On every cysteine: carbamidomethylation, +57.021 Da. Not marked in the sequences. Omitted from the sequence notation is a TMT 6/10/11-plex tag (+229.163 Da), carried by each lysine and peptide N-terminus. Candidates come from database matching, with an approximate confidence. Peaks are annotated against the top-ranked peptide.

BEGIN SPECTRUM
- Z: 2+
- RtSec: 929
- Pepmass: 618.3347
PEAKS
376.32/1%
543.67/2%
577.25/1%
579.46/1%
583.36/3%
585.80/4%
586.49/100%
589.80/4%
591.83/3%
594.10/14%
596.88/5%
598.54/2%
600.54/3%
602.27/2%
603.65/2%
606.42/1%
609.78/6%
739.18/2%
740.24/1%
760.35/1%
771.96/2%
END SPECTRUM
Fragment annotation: none made
Sequence: EM[+15.9949]VSQLQR
Match probability: 0.60

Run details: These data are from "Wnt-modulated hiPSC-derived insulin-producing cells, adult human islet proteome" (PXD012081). The sample was prepared from Homo sapiens. Recorded for this sample: run type: fraction series; material: hiPSC-derived pancreatic endocrine cells and adult pancreatic islets (mixed in TMT pool); extract: basic pH reversed-phase peptide fraction. The digest was prepared with trypsin. The fragmentation method was CID, and the measurements were made on Orbitrap Fusion. Expect fragment mass errors of up to 0.5 m/z.